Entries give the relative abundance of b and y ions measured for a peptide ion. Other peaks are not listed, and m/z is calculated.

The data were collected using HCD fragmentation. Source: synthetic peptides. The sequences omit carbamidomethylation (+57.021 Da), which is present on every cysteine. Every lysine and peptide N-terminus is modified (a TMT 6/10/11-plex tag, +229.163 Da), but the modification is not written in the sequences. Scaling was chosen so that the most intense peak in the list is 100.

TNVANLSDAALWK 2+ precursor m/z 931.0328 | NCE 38
331.218 : 37 = b1, 376.276 : 100 = y1, 445.261 : 78 = b2
544.329 : 63 = b3, 562.355 : 90 = y2, 615.366 : 45 = b4
675.439 : 40 = y3, 729.409 : 65 = b5, 746.476 : 21 = y4
817.513 : 47 = y5, 842.493 : 27 = b6, 929.525 : 9 = b7
932.540 : 12 = y6, 1019.572 : 21 = y7, 1044.552 : 42 = b8
1115.589 : 21 = b9, 1132.656 : 8 = y8, 1186.627 : 28 = b10
1246.699 : 9 = y9, 1299.711 : 14 = b11, 1317.736 : 11 = y10
1416.805 : 2 = y11, 1485.790 : 2 = b12, 1530.848 : 3 = y12

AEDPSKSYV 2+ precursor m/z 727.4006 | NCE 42
301.207 : 17 = b1, 430.250 : 21 = b2, 543.813 : 6 = b6++
545.277 : 100 = b3, 587.329 : 6 = b7++, 642.330 : 2 = b4
668.861 : 2 = b8++, 725.440 : 5 = y4, 729.362 : 4 = b5
812.472 : 5 = y5, 909.524 : 42 = y6, 1024.551 : 2 = y7
1153.594 : 2 = y8

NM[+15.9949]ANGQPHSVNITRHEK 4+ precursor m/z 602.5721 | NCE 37
321.692 : 4 = y3++, 344.213 : 33 = b1, 376.276 : 30 = y1
450.267 : 5 = y5++, 483.942 : 13 = y10+++, 491.249 : 29 = b2
505.318 : 14 = y2, 506.809 : 4 = y6++, 516.293 : 9 = y11+++
548.264 : 4 = b8++, 562.286 : 16 = b3, 563.830 : 19 = y7++
613.364 : 25 = y8++, 642.377 : 27 = y3, 656.880 : 100 = y9++
676.329 : 17 = b4, 725.410 : 37 = y10++, 733.350 : 13 = b5
773.936 : 51 = y11++, 861.409 : 20 = b6, 1126.653 : 4 = y7
1312.753 : 8 = y9

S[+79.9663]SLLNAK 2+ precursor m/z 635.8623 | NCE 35
376.276 : 96 = y1, 397.169 : 66 = b1, 447.313 : 65 = y2
484.201 : 7 = b2, 561.356 : 100 = y3, 597.285 : 25 = b3
674.440 : 73 = y4, 710.369 : 26 = b4, 787.524 : 27 = y5
824.412 : 14 = b5, 874.556 : 52 = y6

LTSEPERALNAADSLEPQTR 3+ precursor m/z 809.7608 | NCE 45
175.119 : 53 = y1, 276.167 : 9 = y2, 343.254 : 31 = b1
404.225 : 3 = y3, 444.302 : 15 = b2, 501.278 : 100 = y4
521.790 : 6 = b7++, 531.334 : 18 = b3, 557.309 : 3 = b8++
630.321 : 6 = y5, 660.377 : 71 = b4, 670.872 : 11 = b10++
706.391 : 8 = b11++, 741.909 : 5 = b12++, 743.405 : 5 = y6
757.429 : 3 = b5, 799.423 : 44 = b13++, 830.437 : 49 = y7
842.939 : 14 = b14++, 884.453 : 8 = y16++, 886.472 : 12 = b6
899.481 : 2 = b15++, 945.464 : 9 = y8, 964.002 : 2 = b16++
992.490 : 2 = y18++, 1016.501 : 10 = y9, 1042.573 : 3 = b7
1087.538 : 13 = y10, 1201.581 : 10 = y11, 1314.665 : 5 = y12
1385.702 : 6 = y13, 1597.838 : 3 = b13

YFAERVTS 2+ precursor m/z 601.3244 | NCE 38
106.050 : 5 = y1, 207.098 : 31 = y2, 306.166 : 4 = y3
393.234 : 45 = b1, 448.745 : 100 = b5++, 462.267 : 32 = y4
498.279 : 9 = b6++, 540.302 : 49 = b2, 548.803 : 30 = b7++
591.310 : 5 = y5, 611.339 : 72 = b3, 662.347 : 16 = y6
740.382 : 52 = b4, 809.415 : 46 = y7, 896.483 : 5 = b5

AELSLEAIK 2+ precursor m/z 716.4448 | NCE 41
301.207 : 49 = b1, 376.276 : 72 = y1, 430.250 : 100 = b2
489.360 : 25 = y2, 543.334 : 38 = b3, 560.397 : 30 = y3
630.366 : 55 = b4, 689.440 : 14 = y4, 743.450 : 23 = b5
802.524 : 8 = y5, 872.493 : 46 = b6, 889.556 : 11 = y6
943.530 : 25 = b7, 1002.640 : 5 = y7, 1056.614 : 6 = b8
1131.682 : 3 = y8

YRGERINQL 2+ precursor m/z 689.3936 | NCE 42
132.102 : 9 = y1, 260.160 : 9 = y2, 368.203 : 15 = b4++
374.203 : 9 = y3, 386.719 : 4 = y6++, 393.234 : 36 = b1
415.230 : 2 = y7++, 446.254 : 60 = b5++, 493.281 : 8 = y8++
502.796 : 32 = b6++, 549.335 : 23 = b2, 559.817 : 100 = b7++
606.356 : 8 = b3, 623.846 : 47 = b8++, 643.389 : 36 = y5
735.399 : 38 = b4, 772.431 : 4 = y6, 829.453 : 55 = y7
891.500 : 4 = b5, 985.554 : 4 = y8, 1118.627 : 2 = b7

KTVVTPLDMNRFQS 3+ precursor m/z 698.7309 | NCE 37
106.050 : 1 = y1, 234.108 : 2 = y2, 294.218 : 14 = b1++
344.742 : 53 = b2++, 394.276 : 100 = b3++, 443.810 : 68 = b4++
494.334 : 54 = b5++, 537.278 : 3 = y4, 542.860 : 2 = b6++
554.266 : 3 = y9++, 587.428 : 8 = b1, 599.402 : 5 = b7++
651.321 : 5 = y5, 656.916 : 29 = b8++, 688.476 : 7 = b2
722.436 : 3 = b9++, 779.457 : 3 = b10++, 782.361 : 35 = y6
787.544 : 9 = b3, 886.613 : 9 = b4, 897.388 : 15 = y7
987.660 : 6 = b5, 1010.472 : 7 = y8, 1107.525 : 28 = y9
1208.573 : 8 = y10, 1307.641 : 7 = y11, 1406.710 : 2 = y12
1507.757 : 2 = y13

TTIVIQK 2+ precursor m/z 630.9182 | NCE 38
331.218 : 61 = b1, 376.276 : 74 = y1, 432.266 : 69 = b2
504.334 : 77 = y2, 545.350 : 81 = b3, 617.418 : 84 = y3
644.418 : 100 = b4, 716.487 : 56 = y4, 757.502 : 41 = b5
829.571 : 18 = y5, 885.561 : 15 = b6, 930.619 : 26 = y6

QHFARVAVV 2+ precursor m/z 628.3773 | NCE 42
118.086 : 6 = y1, 217.155 : 15 = y2, 357.200 : 35 = b4++
358.229 : 100 = b1, 435.251 : 85 = b5++, 449.767 : 6 = y8++
484.785 : 18 = b6++, 495.288 : 100 = b2, 520.304 : 41 = b7++
543.361 : 9 = y5, 569.838 : 15 = b8++, 642.356 : 38 = b3
713.393 : 38 = b4, 761.467 : 35 = y7, 898.526 : 56 = y8
1039.600 : 6 = b7

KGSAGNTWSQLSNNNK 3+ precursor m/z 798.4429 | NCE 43
294.218 : 3 = b1++, 322.728 : 3 = b2++, 366.244 : 14 = b3++
376.276 : 47 = y1, 401.763 : 11 = b4++, 430.274 : 23 = b5++
487.295 : 100 = b6++, 490.319 : 36 = y2, 537.819 : 56 = b7++
587.428 : 25 = b1, 604.362 : 22 = y3, 630.859 : 12 = b8++
674.375 : 17 = b9++, 718.405 : 18 = y4, 731.482 : 6 = b3
738.404 : 3 = b10++, 802.519 : 8 = b4, 805.437 : 31 = y5
918.521 : 11 = y6, 973.583 : 23 = b6, 1074.631 : 10 = b7
1133.611 : 4 = y8